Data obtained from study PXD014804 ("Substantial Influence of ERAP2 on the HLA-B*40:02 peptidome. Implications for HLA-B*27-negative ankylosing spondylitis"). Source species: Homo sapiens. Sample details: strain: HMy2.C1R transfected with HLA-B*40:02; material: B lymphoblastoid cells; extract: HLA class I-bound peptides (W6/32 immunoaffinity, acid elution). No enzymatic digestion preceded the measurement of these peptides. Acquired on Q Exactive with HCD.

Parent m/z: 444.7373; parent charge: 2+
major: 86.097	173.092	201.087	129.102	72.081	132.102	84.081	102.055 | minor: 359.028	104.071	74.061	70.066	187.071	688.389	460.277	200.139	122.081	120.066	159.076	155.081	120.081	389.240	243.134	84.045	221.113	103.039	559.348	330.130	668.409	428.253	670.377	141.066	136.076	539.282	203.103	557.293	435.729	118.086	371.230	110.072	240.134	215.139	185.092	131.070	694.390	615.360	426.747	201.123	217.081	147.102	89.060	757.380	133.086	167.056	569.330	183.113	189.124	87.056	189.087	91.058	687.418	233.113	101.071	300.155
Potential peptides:
1. AEEVAKEL (prob. 0.99)
Mods: none | Elemental formula: C38H65N9O15 | Matched intensity: 55% | Cleavages seen: 5 of 7 | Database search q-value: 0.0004 | Source protein: Constitutive coactivator of PPAR-gamma-like protein 1 (FAM120A, Q9NZB2) | Location: 1024-1031 | Species: Homo sapiens | Measured neutral mass: 887.460 Da
What each peak is:
132.102  y1
389.240  y3
460.277  y4
559.348  y5
688.389  y6
201.087  b2
330.130  b3
757.380  b7
243.134  y2-H2O
371.230  y3-H2O
670.377  y6-H2O
173.092  a2
435.729  precursor-H2O++
200.139  int AK
300.155  int EVA
428.253  int EVAK
72.081  V immonium
84.045  E-H2O immonium
84.081  K-NH3 immonium
86.097  L/I immonium
102.055  E immonium